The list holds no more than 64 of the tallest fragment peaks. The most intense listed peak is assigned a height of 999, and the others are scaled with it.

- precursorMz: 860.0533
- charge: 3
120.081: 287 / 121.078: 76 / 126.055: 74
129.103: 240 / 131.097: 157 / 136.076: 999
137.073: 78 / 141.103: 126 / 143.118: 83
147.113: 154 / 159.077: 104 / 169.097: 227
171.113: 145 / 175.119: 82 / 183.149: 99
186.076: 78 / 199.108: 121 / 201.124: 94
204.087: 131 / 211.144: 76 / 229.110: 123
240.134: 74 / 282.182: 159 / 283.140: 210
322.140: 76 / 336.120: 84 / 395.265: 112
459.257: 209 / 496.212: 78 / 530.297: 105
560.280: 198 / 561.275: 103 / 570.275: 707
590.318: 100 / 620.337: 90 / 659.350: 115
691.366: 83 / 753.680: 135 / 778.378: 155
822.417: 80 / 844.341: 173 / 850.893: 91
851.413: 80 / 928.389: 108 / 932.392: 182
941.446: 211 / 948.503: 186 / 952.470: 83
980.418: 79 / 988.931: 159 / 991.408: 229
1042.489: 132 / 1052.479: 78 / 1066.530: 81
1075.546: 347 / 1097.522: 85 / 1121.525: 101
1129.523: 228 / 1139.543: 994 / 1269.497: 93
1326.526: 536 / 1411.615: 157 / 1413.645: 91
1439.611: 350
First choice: EREAEDNFYDGIPTYTM[+15.9949]APSQK
ID confidence: high
PTMs: oxidation on M17 | Elemental formula: C111H164N28O41S | Monoisotopic mass: 2577.1329 Da | Backbone bonds with an ion: 11 of 21 | Protein: Protein PSK SIMULATOR 3 (PSI3, P0DO24) | Residues: 69-90 | Taxon: Arabidopsis thaliana | Residues whose order the peaks leave open: E1-N7, Y9-D10, T16-M17, P19-Q21
Marked peaks: imm. F (120.081), y1-H2O (129.103), imm. Y (136.076), internal AP-CO (141.103), internal GI-CO (143.118), y1 (147.113), internal AP (169.097), internal GI (171.113), internal IP-CO (183.149), internal PT (199.108), internal IP (211.144), internal YDG (336.120), y4 (459.257), b8^2+ (496.212), y5 (530.297), y10-H2O^2+ (561.275), y10^2+ (570.275), y7 (778.378), b7 (844.341), y8 (941.446), b8 (991.408), y9 (1042.489), y10-CH4SO (1075.546), y10-H2O (1121.525), y10 (1139.543), b10 (1269.497), b11 (1326.526), a12 (1411.615), b12 (1439.611)

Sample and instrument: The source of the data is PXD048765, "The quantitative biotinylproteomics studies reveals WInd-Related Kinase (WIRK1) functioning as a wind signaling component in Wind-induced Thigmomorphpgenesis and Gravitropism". The material is from Arabidopsis thaliana. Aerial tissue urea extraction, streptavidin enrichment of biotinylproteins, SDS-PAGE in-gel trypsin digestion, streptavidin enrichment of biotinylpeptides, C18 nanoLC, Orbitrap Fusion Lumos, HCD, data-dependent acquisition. The experiment used Orbitrap Fusion Lumos as its mass spectrometer.